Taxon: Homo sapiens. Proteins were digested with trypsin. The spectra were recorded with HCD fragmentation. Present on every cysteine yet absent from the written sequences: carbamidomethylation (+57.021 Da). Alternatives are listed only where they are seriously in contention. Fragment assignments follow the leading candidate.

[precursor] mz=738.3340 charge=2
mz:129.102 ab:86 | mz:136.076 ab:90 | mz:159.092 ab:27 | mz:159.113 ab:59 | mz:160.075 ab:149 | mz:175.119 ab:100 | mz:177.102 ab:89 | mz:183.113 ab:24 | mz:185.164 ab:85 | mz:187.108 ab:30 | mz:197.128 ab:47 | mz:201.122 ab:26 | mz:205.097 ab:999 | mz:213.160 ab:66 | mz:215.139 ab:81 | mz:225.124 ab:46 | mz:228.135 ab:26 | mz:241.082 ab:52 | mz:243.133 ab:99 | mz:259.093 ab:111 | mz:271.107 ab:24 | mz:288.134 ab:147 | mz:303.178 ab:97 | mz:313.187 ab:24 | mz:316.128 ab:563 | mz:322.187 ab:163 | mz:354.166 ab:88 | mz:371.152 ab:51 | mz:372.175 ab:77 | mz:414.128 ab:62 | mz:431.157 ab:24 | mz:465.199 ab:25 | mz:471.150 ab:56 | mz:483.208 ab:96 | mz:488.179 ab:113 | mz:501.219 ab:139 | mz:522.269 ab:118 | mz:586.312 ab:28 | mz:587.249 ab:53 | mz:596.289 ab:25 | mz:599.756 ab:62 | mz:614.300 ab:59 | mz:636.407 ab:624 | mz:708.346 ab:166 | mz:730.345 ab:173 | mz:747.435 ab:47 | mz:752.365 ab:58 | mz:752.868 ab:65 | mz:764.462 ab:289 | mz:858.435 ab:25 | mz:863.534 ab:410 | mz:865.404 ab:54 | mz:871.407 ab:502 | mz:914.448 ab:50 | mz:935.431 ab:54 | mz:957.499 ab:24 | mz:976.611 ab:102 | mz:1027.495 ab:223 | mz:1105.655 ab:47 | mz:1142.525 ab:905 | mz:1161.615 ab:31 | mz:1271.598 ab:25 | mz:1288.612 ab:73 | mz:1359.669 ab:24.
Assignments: imm. Y (136.076), imm. W (159.092), y1 (175.119), b2-H2O (316.128), y2 (322.187), b3-H2O (431.157), b4-H2O (488.179), y4 (522.269), b5-H2O (587.249), y5 (708.346), y6 (871.407), y8 (1027.495), y9 (1142.525)
Top hit: (ac)-YQDGVYWAEFR
Posterior probability: 99%
Also possible: -
PTMs: acetylation on the N-terminus
Chemical formula: C70H90N16O20
Calculated monoisotopic mass: 1474.6517 Da
Precursor error: +1.2 ppm
Explained intensity: 36%
Neutral mass: 1474.653 Da